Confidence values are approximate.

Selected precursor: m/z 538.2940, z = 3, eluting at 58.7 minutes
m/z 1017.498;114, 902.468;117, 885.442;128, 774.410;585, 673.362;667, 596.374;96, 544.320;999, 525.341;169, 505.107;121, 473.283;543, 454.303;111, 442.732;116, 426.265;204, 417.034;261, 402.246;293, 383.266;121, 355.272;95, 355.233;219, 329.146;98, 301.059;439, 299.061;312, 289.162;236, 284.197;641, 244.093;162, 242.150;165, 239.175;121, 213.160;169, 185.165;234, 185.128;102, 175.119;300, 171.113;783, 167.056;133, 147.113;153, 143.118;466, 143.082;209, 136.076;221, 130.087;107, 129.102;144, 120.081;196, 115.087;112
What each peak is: y1 175.119, y2 289.162, y3 402.246, y4 473.283, y5 544.320, y6 673.362, y7 774.410, y8 902.468, y9 1017.498, b2 171.113, b3 284.197, b4 383.266, b5 454.303, b6 525.341, b7 596.374, y8-NH3 885.442, y8-H2O²⁺ 442.732, a2 143.118, a4 355.272, internal AA-CO 115.087, internal AA 143.082, internal AL 185.128, internal LV-CO 185.165, internal LV 213.160, internal VAA 242.150, internal DQ 244.093, internal AAAD 329.146, internal ALVA 355.233
Shortlist:
- VALVAAADQTEAALNR, secure
Modifications: none; Molecular formula: C68H117N21O24; Theoretical neutral mass: 1611.8580 Da; Precursor mass error: +1.3 ppm; Intensity explained: 77%; Cleavages seen: 14 of 15; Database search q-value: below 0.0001; Organism: Paracoccus denitrificans; Precursor neutral mass: 1611.860 Da; Order not fixed by the main ion series: V1-A2

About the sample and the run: Organism(s): Paracoccus denitrificans SD1. Digestion was done with trypsin. Instrument = Orbitrap Exploris 480; fragmentation = HCD.